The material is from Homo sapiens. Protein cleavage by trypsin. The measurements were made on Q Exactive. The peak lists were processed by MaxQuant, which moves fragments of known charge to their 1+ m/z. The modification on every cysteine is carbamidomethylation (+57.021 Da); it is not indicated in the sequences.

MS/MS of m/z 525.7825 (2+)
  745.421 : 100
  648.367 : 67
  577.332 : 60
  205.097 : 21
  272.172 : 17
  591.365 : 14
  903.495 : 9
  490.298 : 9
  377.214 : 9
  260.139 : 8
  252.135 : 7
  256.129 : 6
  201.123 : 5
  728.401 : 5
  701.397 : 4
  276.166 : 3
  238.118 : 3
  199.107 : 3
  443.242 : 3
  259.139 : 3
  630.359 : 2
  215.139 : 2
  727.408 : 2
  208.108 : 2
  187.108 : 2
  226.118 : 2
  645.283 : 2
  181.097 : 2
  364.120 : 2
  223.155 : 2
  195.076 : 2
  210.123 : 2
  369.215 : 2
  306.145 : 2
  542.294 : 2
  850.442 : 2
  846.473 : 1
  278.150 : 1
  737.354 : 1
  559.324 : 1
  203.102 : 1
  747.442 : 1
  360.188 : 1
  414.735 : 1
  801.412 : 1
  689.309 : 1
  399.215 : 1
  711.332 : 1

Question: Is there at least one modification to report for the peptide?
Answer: No modifications to list.

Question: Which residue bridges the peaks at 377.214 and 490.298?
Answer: Delta = 113.084; match: leucine or isoleucine (L/I) (residue mass 113.084).

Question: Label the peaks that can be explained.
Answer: 276.166 y2 +TR | 377.214 y3 +T | 490.298 y4 +L | 577.332 y5 +S | 648.367 y6 +A | 745.421 y7 +P | 846.473 y8 +T | 903.495 y9 +G | 205.097 b2 +FG | 306.145 b3 +T | 259.139 y2-NH3 | 360.188 y3-NH3 | 559.324 y5-H2O | 630.359 y6-H2O | 727.408 y7-H2O | 728.401 y7-NH3 | 414.735 y8-H2O++ | 443.242 y9-H2O++ | 278.150 a3 | 181.097 int(TP-H2O) | 199.107 int(TP) | 201.123 int(SL) | 203.102 int(TT) | 215.139 int(LT) | 238.118 int(GTP-H2O) | 256.129 int(GTP) | 369.215 int(PASL)

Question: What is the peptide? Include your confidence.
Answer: FGTPASLTTR (prob. 0.99)